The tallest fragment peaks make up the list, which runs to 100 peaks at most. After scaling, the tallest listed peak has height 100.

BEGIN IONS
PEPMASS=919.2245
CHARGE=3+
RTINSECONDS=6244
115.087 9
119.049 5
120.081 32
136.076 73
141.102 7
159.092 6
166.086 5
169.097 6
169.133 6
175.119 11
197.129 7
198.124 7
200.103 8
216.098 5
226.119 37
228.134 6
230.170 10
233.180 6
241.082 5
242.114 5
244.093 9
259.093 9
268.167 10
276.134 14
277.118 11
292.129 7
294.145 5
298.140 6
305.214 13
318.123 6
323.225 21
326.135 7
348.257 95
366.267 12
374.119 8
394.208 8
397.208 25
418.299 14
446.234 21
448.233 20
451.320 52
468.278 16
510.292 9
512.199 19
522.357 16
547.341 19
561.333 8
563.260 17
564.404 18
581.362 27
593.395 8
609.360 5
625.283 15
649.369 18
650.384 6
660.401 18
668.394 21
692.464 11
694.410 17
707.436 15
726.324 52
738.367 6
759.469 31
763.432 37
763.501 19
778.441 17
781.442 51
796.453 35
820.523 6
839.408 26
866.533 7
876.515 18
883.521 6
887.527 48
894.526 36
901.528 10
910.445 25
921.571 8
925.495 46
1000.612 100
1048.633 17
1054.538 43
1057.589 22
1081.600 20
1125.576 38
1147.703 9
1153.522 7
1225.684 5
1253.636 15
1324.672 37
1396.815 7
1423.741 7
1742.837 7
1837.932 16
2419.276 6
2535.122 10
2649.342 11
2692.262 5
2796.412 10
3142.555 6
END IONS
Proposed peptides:
1. [+304.2071]-AGQVVQIPVAEIVVGDIAQIK[+304.2071]	0.99
Modifications: a TMTpro tag on the N-terminus and a TMTpro tag on K21
Monoisotopic mass: 2754.6504 Da
Precursor error: +0.4 ppm
Explained intensity: 28%
Bond coverage: 12 of 20
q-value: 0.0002
Source protein: Plasma membrane calcium-transporting ATPase 2 (Atp2b2, P11506)
Location: 197-217
Neutral mass: 2754.652 Da
Annotated peaks: 1000.612: b7; 348.257: a1; 451.320: y1; 887.527: b6; 759.469: b5; 397.208: int PVAE; 763.501: y4; 564.404: y2; 660.401: b4; 1048.633: y7; 305.214: intact tag; 692.464: y3; 268.167: int PVA; 510.292: int PVAEI; 1147.703: y8; 561.333: b3; 1396.815: b11; 609.360: int PVAEIV

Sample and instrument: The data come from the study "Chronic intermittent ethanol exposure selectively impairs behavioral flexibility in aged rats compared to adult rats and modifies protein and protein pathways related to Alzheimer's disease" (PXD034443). The sample analysed here came from Rattus norvegicus. Recorded for this sample: material: hippocampus; time: aged (70 weeks old at start); tmt mix: ethanol gavage and water gavage rats; fraction: 10. The digestion used trypsin. MS used: Q Exactive HF.